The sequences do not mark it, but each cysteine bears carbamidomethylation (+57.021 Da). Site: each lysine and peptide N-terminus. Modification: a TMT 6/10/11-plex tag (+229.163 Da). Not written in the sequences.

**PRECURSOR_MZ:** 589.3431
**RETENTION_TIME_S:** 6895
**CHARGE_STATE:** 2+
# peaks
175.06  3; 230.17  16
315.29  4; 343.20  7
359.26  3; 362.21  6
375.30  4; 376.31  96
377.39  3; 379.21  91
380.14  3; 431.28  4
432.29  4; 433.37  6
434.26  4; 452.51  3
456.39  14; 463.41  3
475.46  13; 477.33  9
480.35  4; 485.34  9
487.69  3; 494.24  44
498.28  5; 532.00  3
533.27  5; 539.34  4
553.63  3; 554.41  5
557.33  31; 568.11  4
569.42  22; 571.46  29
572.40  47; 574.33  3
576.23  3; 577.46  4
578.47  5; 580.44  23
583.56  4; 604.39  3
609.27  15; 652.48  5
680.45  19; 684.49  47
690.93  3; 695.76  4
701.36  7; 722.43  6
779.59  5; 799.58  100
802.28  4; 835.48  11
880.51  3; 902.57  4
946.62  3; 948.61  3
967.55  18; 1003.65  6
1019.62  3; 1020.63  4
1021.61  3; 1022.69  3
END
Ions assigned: y1 at 175.06, y3 at 379.21, y4 at 494.24, y5 at 609.27, y6 at 722.43, y7 at 835.48, b1 at 343.20, b2 at 456.39, b3 at 569.42, b4 at 684.49, b5 at 799.58, b6 at 946.62, b7 at 1003.65, y4-NH3 at 477.33, a1 at 315.29, parent-H2O++ at 580.44, y3 M+1 at 380.14
Assignment: LLIN(deam)DFGR
Certainty: near certain
Mods: deamidation on N4 | Error: +0.9 ppm | Explained intensity: 49% | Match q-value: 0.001 | Taxon: Homo sapiens

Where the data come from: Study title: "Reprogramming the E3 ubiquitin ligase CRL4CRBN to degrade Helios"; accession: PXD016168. Taxonomy: Homo sapiens. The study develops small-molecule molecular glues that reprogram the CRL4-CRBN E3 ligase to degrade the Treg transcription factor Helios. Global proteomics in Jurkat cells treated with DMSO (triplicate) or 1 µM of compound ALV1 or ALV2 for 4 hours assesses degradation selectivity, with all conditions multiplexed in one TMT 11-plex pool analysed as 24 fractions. Recorded for this sample: run type: fraction series; strain: Jurkat; material: cells; health: T-cell acute lymphoblastic leukemia cell line; time: 4 hours; tmt channels: vehicle (DMSO) x3, ALV1 1 µM, ALV2 1 µM; fraction: 10. The enzyme used for digestion was trypsin. Note that the data were acquired on Orbitrap Fusion Lumos with CID fragmentation. Low-resolution MS/MS; allow 0.5 m/z on fragment masses.